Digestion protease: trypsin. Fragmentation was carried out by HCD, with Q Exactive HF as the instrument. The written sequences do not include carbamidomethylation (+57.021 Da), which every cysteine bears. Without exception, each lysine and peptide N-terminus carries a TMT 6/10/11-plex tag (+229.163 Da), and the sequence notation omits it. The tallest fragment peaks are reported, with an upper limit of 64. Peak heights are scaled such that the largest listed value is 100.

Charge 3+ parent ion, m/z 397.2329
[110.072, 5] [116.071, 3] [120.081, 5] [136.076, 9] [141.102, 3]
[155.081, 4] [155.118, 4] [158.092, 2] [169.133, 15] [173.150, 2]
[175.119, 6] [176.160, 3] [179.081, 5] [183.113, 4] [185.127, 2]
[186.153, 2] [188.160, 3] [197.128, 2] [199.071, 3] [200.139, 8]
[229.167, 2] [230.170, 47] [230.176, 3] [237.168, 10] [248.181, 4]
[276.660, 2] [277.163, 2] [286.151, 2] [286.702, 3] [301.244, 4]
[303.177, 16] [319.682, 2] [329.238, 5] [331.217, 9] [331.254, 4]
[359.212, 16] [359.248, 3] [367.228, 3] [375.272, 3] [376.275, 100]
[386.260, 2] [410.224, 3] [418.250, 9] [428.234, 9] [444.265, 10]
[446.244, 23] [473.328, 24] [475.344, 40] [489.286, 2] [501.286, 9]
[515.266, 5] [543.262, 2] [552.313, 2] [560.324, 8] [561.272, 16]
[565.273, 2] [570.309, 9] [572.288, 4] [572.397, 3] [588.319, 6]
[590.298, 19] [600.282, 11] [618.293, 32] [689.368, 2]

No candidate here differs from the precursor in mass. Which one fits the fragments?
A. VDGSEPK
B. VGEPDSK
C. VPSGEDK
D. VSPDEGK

The answer is A. Matches (b and y ions) = 7 for A, 3 for B, 2 for C and 2 for D.

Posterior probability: 95%
Peak labels: 230.170 = whole tag, 237.168 = y2++, 301.244 = a1, 329.238 = b1, 359.248 = y1-NH3, 376.275 = y1, 444.265 = b2, 473.328 = y2, 501.286 = b3, 560.324 = a4, 570.309 = b4-H2O, 588.319 = b4